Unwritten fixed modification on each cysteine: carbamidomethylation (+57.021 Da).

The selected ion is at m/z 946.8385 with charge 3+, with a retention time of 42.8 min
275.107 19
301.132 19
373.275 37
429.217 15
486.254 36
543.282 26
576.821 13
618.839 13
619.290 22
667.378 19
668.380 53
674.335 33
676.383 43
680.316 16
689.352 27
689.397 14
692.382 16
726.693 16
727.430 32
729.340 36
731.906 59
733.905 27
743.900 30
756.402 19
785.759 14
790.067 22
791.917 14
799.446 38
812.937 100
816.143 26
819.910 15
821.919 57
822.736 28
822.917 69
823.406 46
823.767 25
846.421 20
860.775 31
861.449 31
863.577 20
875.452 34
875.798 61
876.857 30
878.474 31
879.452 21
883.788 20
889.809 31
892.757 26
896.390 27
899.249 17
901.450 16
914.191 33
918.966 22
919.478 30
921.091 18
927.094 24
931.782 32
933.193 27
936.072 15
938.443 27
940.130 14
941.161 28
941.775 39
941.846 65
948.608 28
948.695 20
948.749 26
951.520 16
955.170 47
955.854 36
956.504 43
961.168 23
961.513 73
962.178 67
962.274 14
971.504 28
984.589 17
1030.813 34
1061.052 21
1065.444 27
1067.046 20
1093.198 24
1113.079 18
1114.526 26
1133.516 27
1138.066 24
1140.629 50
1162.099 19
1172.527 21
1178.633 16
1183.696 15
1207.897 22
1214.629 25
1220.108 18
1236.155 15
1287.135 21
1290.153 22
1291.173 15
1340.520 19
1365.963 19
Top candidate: TIGVDKLENILHQYPDINSEWLLK 99%
Monoisotopic mass: 2837.4963 Da
Precursor mass error: -0.9 ppm
Cleavages seen: 13 of 23
Observed mass: 2837.494 Da
Marked peaks: 373.275 [y3], 486.254 [b5], 667.378 [b12²⁺], 689.352 [y11²⁺], 727.430 [b7], 812.937 [b14²⁺], 821.919 [y13²⁺], 861.449 [b15²⁺], 875.452 [y22³⁺], 878.474 [y14²⁺], 918.966 [b16²⁺], 941.161 [precursor-NH3³⁺], 1067.046 [b19-H2O²⁺], 1113.079 [y18²⁺], 1214.629 [y10], 1290.153 [b22²⁺]

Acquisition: The sample derives from Flavobacterium sp. F52. Conditions of this sample: strain: DSM2064 (UW101); material: whole cells; medium: minimal A medium with glucose. Digestion: trypsin. Data were collected on Orbitrap Fusion.